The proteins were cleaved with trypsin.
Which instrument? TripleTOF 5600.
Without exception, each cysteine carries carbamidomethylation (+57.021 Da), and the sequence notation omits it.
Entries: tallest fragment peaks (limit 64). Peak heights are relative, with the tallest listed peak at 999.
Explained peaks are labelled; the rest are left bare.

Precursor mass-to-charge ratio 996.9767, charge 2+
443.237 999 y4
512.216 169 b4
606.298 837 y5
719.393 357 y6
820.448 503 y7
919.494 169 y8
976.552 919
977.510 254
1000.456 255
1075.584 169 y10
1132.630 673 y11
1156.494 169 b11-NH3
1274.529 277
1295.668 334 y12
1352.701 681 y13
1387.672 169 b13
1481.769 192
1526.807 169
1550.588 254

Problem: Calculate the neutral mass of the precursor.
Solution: M = (m/z − 1.00728) × 2 = 1991.939 Da.

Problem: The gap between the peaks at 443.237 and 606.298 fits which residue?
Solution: Subtraction gives 163.061, which matches the residue mass of tyrosine (Y) (163.063).

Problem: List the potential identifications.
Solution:
1) FYNSEGYGVGVTLYPNGR - secure

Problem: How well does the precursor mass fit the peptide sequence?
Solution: The error is +0.6 ppm relative to the theoretical m/z of 996.9761.